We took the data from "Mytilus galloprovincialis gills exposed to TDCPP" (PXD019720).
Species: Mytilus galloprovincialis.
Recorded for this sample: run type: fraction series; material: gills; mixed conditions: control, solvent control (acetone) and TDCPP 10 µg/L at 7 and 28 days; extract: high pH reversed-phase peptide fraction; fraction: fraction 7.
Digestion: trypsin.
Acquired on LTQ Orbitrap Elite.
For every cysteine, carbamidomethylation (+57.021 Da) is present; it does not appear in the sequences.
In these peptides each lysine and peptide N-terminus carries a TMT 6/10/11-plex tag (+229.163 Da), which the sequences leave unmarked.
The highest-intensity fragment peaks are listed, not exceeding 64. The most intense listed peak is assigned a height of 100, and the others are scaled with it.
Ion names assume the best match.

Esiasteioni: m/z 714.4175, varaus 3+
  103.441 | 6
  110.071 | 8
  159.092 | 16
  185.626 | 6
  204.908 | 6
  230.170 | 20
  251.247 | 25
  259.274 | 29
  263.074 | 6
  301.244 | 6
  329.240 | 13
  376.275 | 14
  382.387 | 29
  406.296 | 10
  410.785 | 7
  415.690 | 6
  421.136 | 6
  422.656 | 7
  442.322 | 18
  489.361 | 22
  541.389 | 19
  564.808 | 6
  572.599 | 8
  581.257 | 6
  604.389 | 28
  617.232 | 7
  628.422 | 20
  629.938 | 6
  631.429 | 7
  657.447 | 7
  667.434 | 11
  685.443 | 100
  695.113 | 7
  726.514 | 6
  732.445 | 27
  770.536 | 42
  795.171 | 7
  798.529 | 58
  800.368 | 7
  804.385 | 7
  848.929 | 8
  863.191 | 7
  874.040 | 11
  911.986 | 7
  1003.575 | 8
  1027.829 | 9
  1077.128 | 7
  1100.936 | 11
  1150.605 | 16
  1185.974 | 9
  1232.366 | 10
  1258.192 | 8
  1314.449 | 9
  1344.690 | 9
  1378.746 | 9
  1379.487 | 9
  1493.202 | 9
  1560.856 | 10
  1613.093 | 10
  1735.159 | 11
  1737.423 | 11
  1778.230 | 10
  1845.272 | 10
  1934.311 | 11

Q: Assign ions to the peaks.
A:
* 159.09 = W immonium
* 230.17 = tag ion
* 301.24 = a1+
* 329.24 = b1+
* 376.28 = y1+
* 442.32 = b2+
* 489.36 = y2+
* 541.39 = b3+
* 604.39 = y3+
* 628.42 = b4+
* 657.45 = a5+
* 667.43 = b5-H2O+
* 685.44 = b5+
* 732.45 = y4+
* 770.54 = a6+
* 798.53 = b6+

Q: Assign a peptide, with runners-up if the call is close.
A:
- VLVSGLPPSGSWQDLK (firm, 99%)

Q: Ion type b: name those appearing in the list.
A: b1, b2, b3, b4, b5 and b6.

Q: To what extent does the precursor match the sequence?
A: The calculated value is m/z 714.4172, and the resulting error is +0.4 ppm.